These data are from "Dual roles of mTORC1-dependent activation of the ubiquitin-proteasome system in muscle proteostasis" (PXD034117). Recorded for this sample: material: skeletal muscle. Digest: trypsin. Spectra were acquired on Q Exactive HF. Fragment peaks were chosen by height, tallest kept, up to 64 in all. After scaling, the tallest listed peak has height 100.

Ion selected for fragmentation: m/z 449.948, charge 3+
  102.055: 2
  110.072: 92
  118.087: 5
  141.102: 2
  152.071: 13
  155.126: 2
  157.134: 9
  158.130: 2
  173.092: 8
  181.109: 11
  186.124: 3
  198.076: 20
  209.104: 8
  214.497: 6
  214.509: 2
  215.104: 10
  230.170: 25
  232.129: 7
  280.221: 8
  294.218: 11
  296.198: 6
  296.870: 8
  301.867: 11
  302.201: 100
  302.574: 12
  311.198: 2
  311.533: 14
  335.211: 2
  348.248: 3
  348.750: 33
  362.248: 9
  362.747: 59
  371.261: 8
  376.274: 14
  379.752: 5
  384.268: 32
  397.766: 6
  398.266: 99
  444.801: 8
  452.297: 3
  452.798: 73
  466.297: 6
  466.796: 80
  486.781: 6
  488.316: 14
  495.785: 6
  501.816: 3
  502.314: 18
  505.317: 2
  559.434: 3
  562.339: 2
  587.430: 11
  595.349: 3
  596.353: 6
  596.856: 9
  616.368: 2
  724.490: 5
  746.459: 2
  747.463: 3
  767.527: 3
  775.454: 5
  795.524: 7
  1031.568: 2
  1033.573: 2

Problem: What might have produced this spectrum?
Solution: [TMT6plex]-K[TMT6plex]HAHAINV
Confidence: very high, 99%

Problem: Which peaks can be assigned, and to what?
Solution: 110.07 (imm H); 118.09 (y1); 181.11 (int HA-CO); 209.10 (int HA); 215.10 (y2-NH3); 230.17 (tag ion); 232.13 (y2); 294.22 (b1 2+); 362.75 (b2 2+); 398.27 (b3 2+); 466.80 (b4 2+); 502.31 (b5 2+); 559.43 (a1); 587.43 (b1); 724.49 (b2); 767.53 (a3); 795.52 (b3)